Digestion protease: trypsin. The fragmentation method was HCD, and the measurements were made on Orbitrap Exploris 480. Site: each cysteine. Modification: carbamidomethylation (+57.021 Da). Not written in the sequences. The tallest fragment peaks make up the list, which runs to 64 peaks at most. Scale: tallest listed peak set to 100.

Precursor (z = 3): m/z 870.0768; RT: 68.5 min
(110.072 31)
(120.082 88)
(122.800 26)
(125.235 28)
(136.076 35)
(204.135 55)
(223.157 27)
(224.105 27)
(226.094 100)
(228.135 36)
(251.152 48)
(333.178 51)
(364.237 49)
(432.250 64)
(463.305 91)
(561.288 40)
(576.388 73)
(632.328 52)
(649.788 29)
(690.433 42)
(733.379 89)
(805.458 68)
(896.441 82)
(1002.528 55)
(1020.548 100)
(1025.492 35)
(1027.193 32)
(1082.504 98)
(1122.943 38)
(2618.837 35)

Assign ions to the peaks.
204.14 y(2)+ +GK
333.18 y(3)+ +E
432.25 y(4)+ +V
561.29 y(5)+ +E
632.33 y(6)+ +A
733.38 y(7)+ +T
896.44 y(8)+ +Y
1025.49 y(9)+ +E
1082.50 y(10)+ +G
251.15 b(2)+ +HI
364.24 b(3)+ +L
463.31 b(4)+ +V
576.39 b(5)+ +I
690.43 b(6)+ +N
805.46 b(7)+ +D
1020.55 b(9)+ +SQ
1002.53 b(9)-H2O+
223.16 a(2)+
228.14 int(IN)
110.07 Imm-H
120.08 Imm-F
136.08 Imm-Y

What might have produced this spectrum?
HILVINDSQFDDEGEYTAEVEGK
Match probability: 99%

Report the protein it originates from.
Titin (TTN, A0ABM5EUM0, Pogona vitticeps), residues 13611 to 13633.

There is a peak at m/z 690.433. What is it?
The peak at m/z 690.433 is the ion b(6)+, which here means the first 6 residues (HILVIN), charge 1+.

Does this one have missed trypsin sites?
None were missed.